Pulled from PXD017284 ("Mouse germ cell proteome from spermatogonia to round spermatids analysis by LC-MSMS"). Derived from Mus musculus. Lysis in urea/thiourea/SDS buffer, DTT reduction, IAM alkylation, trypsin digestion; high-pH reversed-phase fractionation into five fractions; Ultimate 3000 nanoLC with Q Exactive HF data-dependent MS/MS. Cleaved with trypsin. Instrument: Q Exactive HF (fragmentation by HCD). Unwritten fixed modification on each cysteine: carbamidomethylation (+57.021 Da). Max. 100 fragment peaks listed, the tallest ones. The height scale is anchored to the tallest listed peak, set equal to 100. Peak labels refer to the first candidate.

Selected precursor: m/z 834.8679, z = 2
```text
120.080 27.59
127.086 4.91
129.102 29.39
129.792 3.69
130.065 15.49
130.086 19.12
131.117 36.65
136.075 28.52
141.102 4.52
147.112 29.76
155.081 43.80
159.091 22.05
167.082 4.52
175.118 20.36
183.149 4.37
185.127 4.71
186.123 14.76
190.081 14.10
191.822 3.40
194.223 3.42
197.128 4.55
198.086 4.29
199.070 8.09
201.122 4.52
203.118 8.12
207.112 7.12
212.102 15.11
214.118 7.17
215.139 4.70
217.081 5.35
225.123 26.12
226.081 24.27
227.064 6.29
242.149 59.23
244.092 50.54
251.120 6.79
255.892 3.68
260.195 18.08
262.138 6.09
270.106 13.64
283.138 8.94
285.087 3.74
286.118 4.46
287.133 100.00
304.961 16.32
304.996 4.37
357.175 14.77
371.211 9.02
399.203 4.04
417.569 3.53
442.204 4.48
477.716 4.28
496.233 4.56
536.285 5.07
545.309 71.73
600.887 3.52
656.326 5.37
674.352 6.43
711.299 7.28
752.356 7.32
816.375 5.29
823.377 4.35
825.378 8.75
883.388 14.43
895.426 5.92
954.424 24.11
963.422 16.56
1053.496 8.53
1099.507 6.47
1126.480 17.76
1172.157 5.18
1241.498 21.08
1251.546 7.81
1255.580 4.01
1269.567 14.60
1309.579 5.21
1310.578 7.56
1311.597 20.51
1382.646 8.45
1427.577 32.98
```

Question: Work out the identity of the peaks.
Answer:
147.112	y_1 +K
260.195	y_2 +I
545.309	y_5 +PGM
674.352	y_6 +E
963.422	y_8 +EC
1126.480	y_9 +Y
1241.498	y_10 +D
1427.577	y_11 +W
242.149	b_2 +IQ
129.102	y_1-H2O
130.086	y_1-NH3
816.375	y_7-H2O
225.123	b_2-NH3
286.118	int PGM
399.203	int PGMI
136.075	imm(Y)
159.091	imm(W)

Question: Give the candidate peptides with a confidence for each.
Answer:
#1 IQWDYECEPGMIK	0.99

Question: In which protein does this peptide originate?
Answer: Kinetochore protein Spc24 (Spc24, Q9D083), residues 149 to 161.

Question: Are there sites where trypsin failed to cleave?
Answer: No.

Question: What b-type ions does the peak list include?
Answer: b2.